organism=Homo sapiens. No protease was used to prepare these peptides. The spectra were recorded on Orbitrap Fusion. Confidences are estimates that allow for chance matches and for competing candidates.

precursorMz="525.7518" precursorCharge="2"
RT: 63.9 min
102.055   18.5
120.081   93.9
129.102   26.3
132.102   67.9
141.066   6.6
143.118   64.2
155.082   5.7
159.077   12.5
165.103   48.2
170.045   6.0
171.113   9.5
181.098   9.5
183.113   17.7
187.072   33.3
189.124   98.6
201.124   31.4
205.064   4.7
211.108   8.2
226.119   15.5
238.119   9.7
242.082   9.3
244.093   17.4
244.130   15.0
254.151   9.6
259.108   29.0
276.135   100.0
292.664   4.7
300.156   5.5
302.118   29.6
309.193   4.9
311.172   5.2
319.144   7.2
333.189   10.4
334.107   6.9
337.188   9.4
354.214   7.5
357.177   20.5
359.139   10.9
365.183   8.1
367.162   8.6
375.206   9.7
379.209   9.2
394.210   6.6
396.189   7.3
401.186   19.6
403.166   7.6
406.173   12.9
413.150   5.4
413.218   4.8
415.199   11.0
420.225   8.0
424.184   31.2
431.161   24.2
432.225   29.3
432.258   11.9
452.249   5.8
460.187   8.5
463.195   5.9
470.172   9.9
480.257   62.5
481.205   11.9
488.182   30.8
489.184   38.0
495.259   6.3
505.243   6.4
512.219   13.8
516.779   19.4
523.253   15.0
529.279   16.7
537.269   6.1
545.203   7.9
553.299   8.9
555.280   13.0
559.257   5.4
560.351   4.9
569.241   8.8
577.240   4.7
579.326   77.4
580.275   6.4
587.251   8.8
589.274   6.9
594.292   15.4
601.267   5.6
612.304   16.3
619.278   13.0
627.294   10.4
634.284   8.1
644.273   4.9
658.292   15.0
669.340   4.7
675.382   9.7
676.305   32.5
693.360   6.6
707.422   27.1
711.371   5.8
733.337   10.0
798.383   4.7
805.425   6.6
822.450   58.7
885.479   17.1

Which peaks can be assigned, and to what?
immonium E = 102.055, immonium F = 120.081, y1 = 132.102, y2-H2O = 171.113, y2 = 189.124, GEG internal = 244.093, VGP internal = 254.151, b2-NH3 = 259.108, b2 = 276.135, y3-H2O = 300.156, GPM(+15.99) internal = 302.118, M(+15.99)GE internal = 334.107, y4-H2O = 357.177, GPM(+15.99)G internal = 359.139, b3 = 375.206, VGPM(+15.99) internal = 401.186, b4-NH3 = 415.199, PM(+15.99)GE internal = 431.161, b4 = 432.225, PM(+15.99)GEG internal = 488.182, b5 = 529.279, y6-CH4SO = 555.280, y6-H2O = 601.267, y7-CH4SO = 612.304, y6 = 619.278, b7-CH4SO = 669.340, y8-CH4SO = 711.371, b7 = 733.337, b8-CH4SO = 798.383

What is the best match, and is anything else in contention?
FQVGPM(+15.99)GEGL (near certain, 99%)
Another precursor seems to contribute: EVDKVTGRF, 2+, precursor 525.78. Ions: y3 = 379.209, y4 = 480.257, y5 = 579.326, y6 = 707.422, y7 = 822.450, b8 = 885.479